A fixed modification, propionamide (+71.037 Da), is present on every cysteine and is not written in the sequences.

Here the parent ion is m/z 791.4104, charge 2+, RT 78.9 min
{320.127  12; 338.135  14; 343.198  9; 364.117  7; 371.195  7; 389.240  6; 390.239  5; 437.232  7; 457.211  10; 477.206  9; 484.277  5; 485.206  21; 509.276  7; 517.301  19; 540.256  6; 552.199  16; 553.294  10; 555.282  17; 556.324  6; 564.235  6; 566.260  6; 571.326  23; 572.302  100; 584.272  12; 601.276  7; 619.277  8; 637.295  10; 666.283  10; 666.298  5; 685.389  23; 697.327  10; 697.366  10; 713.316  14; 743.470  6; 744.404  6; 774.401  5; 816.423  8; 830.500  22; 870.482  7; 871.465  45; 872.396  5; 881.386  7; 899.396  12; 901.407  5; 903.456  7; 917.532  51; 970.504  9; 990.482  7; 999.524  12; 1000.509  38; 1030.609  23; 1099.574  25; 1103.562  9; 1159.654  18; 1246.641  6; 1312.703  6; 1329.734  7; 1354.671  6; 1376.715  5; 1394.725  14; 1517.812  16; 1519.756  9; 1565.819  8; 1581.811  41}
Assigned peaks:
389.240: y3
517.301: y4
743.470: y6
830.500: y7
917.532: y8
1030.609: y9
1159.654: y10
697.366: y12^2
552.199: b5
571.326: y10-H2O^2
1329.734: y12-CH4SO
1581.811: precursor
364.117: internal SM[Oxidation]E
371.195: internal LQE
477.206: internal SM[Oxidation]EI
484.277: internal ILQE
First choice: TSSM[Oxidation]EISSILQELK (prob. 99%)
Monoisotopic mass: 1580.7967 Da | Mass error: +6.0 ppm | Cleavages seen: 8 of 13 | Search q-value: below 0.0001 | Residues whose order the peaks leave open: T1-S2, S3-M4, E12-K14

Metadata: Biological source: Homo sapiens. Sample conditions: material: cerebral cortex; clinical group: chronic traumatic encephalopathy; extract: sarkosyl-insoluble fraction. Digestion enzyme: trypsin. The peptides were measured on timsTOF Pro.